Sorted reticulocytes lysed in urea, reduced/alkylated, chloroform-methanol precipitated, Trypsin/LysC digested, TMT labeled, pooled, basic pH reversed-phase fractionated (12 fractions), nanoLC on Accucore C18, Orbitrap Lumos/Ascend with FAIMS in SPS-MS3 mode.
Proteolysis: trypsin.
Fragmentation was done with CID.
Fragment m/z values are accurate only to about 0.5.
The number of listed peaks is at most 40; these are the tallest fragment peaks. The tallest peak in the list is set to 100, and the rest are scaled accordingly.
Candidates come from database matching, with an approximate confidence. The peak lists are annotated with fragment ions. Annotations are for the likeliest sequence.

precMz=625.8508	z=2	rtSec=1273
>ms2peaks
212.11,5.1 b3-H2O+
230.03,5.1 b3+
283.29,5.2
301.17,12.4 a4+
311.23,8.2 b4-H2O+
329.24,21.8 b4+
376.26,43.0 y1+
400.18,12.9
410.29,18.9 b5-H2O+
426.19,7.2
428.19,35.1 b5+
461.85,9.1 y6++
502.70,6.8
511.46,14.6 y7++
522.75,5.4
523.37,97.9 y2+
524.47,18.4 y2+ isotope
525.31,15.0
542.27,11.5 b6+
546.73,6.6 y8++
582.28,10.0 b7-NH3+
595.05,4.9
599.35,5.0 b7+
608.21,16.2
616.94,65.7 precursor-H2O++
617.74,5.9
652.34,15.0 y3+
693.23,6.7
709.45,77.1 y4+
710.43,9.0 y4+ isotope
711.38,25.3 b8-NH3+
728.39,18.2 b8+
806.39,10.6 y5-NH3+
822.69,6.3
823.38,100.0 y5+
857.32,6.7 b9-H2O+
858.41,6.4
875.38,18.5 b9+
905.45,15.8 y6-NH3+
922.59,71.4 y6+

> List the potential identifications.
GTAVVNGEFK(+229.16) - very high, 99%

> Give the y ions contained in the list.
y1, y2, y3, y4, y5, y6, y7 and y8.

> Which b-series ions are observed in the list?
b3, b4, b5, b6, b7, b8 and b9.

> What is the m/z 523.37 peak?
At m/z 523.37 the ion is y2+, which denotes the last 2 residues (FK), charge 1+.